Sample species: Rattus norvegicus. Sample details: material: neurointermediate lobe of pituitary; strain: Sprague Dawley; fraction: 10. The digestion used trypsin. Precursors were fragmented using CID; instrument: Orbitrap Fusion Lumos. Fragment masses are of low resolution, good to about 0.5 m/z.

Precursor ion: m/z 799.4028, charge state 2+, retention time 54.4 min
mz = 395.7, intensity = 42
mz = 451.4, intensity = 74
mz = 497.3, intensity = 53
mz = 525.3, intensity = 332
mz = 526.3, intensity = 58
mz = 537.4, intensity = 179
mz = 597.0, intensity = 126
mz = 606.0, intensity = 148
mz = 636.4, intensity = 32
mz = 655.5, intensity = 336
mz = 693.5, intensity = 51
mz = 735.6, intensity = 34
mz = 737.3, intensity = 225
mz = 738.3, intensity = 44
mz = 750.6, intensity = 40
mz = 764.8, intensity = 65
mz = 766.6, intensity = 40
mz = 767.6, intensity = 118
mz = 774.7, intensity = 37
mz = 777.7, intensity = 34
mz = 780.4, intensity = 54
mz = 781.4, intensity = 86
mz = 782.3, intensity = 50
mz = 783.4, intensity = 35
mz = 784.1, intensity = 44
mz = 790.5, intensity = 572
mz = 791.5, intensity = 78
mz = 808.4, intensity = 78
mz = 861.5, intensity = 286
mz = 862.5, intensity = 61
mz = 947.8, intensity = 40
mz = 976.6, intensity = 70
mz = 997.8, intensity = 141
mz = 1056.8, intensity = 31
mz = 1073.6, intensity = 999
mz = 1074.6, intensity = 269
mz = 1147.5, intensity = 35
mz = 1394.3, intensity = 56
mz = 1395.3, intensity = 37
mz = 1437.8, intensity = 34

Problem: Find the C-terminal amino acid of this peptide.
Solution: Lysine (K)

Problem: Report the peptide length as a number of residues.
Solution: 12 residues.

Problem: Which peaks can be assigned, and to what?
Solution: [(451.4, "y1"), (497.3, "a4"), (525.3, "b4"), (526.3, "b4 isotope"), (537.4, "y8(2+)"), (597.0, "y9-18(2+)"), (606.0, "y9(2+)"), (636.4, "y3"), (655.5, "y10(2+)"), (693.5, "y4"), (737.3, "b6"), (738.3, "b6 isotope"), (780.4, "a7"), (808.4, "b7"), (861.5, "y6"), (862.5, "y6 isotope"), (976.6, "y7"), (1073.6, "y8"), (1074.6, "y8 isotope"), (1147.5, "b11")]

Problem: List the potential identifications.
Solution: [Acetyl]-MDVHPDAPGGQK[TMTpro]
Reliability: 99%

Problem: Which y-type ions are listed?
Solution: y1, y3, y4, y6, y7, y8, y9 and y10.